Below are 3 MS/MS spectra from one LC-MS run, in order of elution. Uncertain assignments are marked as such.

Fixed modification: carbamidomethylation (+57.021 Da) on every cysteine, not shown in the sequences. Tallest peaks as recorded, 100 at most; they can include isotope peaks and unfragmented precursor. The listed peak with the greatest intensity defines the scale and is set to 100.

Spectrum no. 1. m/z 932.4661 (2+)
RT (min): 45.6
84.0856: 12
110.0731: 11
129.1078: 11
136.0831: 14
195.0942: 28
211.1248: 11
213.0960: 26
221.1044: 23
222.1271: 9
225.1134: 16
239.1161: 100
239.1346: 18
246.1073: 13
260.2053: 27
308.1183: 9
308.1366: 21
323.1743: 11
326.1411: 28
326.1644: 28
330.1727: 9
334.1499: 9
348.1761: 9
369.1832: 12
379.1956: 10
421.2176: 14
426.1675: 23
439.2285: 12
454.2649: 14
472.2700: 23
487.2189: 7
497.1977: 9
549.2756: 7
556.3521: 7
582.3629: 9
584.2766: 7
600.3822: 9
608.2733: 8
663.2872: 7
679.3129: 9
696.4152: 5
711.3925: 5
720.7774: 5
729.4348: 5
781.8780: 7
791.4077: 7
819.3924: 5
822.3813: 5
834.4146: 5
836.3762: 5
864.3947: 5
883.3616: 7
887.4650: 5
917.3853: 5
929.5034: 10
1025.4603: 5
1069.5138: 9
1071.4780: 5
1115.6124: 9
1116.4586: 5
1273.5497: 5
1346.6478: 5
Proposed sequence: THSLYFDASLEKPDLK 99%
Explained intensity: 51%
Backbone bonds with an ion: 10 of 15
Taxon: Helicobacter pylori
Order taken from the database: T1-H2, Y5-F6, S9-L10, P13-D14, L15-K16
Annotation:
  110.0731 Imm-H
  211.1248 a2
  221.1044 b2-H2O
  239.1161 b2
  260.2053 y2
  308.1366 b3-H2O
  326.1411 b3
  330.1727 int(SLE)
  421.2176 b4-H2O
  426.1675 int(YFD)
  439.2285 b4
  454.2649 y4-H2O
  472.2700 y4
  549.2756 y10-H2O++
  582.3629 y5-H2O
  584.2766 b5-H2O
  600.3822 y5
  711.3925 y6-H2O
  729.4348 y6
  864.3947 b7
  917.3853 b8-H2O
  929.5034 y8
  1115.6124 y10

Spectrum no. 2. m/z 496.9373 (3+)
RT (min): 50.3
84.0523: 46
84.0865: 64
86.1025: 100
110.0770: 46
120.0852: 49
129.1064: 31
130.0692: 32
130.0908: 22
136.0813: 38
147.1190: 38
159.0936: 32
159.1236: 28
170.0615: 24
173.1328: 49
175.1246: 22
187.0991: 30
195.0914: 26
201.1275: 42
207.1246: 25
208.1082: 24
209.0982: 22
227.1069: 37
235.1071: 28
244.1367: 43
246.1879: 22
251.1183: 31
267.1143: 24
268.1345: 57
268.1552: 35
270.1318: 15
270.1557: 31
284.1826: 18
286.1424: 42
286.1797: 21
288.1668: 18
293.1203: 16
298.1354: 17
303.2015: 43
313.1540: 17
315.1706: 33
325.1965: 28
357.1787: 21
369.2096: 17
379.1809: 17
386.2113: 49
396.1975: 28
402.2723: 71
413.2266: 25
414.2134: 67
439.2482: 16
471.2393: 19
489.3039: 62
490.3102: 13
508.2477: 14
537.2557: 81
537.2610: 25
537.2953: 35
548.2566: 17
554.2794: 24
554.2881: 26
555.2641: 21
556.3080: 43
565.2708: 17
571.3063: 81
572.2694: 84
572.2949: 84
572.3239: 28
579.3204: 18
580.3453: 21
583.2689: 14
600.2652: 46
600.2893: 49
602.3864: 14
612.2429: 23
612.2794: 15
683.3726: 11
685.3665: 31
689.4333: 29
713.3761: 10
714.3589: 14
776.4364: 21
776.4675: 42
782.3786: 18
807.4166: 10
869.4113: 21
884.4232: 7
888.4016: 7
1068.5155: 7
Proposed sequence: ERQWISSISVGVK 99%
Explained intensity: 30%
Backbone bonds with an ion: 10 of 12
Taxon: Helicobacter pylori
Order taken from the database: E1-R2, V12-K13
Annotation:
  130.0908 y1-NH3
  159.0936 Imm-W
  246.1879 y2
  268.1345 b2-H2O
  286.1424 b2
  286.1797 y3-NH3
  303.2015 y3
  357.1787 b5++
  386.2113 a3
  396.1975 b3-H2O
  402.2723 y4
  414.2134 b3
  471.2393 int(RQW)
  489.3039 y5
  490.3102 y5 13C
  572.2949 a4
  583.2689 b4-NH3
  600.2893 b4
  602.3864 y6
  689.4333 y7
  713.3761 b5
  776.4364 y8
  782.3786 b6-H2O
  869.4113 b7-H2O

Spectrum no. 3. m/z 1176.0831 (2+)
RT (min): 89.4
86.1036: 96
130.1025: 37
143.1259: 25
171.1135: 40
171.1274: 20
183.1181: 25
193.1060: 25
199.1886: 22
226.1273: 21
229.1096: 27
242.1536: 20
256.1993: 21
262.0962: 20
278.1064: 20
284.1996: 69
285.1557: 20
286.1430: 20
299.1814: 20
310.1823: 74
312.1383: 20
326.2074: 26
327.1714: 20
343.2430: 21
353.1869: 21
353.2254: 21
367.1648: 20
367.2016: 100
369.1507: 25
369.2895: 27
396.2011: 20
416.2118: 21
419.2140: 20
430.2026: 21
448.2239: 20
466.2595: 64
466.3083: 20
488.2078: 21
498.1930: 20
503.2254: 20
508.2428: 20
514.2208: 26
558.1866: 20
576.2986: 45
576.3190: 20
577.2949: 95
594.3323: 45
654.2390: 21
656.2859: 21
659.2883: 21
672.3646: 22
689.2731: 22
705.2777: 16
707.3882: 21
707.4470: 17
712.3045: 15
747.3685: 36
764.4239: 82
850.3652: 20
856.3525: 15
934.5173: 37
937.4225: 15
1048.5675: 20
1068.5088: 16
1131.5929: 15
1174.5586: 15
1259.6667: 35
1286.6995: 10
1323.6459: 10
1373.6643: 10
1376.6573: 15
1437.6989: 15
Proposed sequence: VGIVNSQTNNGAM[+15.9949]NGIGIQVGYK as its M+1 isotope 40% or IGLISSQTNNGAM[+15.9949]NGIGVQIGYK 25% or IGIISSQTNNGAM[+15.9949]NGIGVQIGYK 25%
Annotation (first sequence):
  285.1557 int(NGI)
  310.1823 y2
  367.2016 y3
  466.2595 y4
  577.2949 y5-NH3
  594.3323 y5
  707.3882 y6
  747.3685 y7-NH3
  764.4239 y7
  934.5173 y9
  1048.5675 y10
  1131.5929 y11-CH4SO
  1259.6667 y13-CH4SO
  1323.6459 y13
  1437.6989 y14

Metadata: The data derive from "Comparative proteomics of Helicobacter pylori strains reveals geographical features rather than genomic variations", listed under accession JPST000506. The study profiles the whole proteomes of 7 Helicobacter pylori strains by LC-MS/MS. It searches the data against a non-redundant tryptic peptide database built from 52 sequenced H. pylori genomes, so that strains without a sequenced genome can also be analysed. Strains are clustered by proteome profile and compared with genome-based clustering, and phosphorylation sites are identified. Sample details: organism: Helicobacter pylori. Protease: trypsin.